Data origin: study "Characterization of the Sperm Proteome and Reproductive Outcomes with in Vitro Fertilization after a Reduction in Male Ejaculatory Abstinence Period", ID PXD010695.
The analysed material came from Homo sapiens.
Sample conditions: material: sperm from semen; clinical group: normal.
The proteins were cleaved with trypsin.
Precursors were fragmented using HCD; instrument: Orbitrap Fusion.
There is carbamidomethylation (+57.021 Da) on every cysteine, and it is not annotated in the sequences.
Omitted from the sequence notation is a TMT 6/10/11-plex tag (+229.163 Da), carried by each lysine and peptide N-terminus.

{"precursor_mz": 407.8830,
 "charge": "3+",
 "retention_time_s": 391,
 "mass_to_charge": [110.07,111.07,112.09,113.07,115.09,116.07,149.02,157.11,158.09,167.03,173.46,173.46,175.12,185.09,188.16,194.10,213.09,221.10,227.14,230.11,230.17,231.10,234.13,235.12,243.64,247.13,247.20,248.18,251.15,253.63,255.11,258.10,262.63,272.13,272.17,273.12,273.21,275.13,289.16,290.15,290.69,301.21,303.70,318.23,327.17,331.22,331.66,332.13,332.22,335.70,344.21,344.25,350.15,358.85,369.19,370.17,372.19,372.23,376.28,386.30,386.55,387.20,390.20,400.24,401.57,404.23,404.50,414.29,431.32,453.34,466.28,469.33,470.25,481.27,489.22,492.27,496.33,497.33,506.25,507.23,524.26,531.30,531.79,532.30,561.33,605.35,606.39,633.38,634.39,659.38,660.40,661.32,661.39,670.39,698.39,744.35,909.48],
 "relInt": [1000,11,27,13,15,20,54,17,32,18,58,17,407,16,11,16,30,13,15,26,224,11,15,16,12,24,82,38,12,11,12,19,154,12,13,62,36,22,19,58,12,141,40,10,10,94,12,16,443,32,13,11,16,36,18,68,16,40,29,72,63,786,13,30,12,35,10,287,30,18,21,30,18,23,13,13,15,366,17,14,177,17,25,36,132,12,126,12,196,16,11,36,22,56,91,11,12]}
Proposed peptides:
- ALM[Oxidation]HHPDR (prob. 99%)
Precursor error: -1.3 ppm
Share of listed intensity explained: 71%
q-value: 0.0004
Protein's organism: Homo sapiens
Fragment ions: imm H 110.07, imm R-NH3 112.09, y1-H2O 157.11, y1-NH3 158.09, y1 175.12, int. PD-CO 185.09, y3++ 194.10, int. PD 213.09, intact tag 230.17, int. HP 235.12, int. HH-CO 247.13, y4-H2O++ 253.63, y4++ 262.63, y2-H2O 272.13, y2-NH3 273.12, a1 273.21, int. HH 275.13, y2 290.15, b1 301.21, int. HPD 350.15, y3-H2O 369.19, y3-NH3 370.17, a2 386.30, prec-CH4SO+++ 386.55, y3 387.20, b2 414.29, b3-CH4SO 497.33, y4-H2O 506.25, y4-NH3 507.23, y4 524.26, b3 561.33, b4-CH4SO 634.39, y5 661.32, a4 670.39, b4 698.39, y6-CH4SO 744.35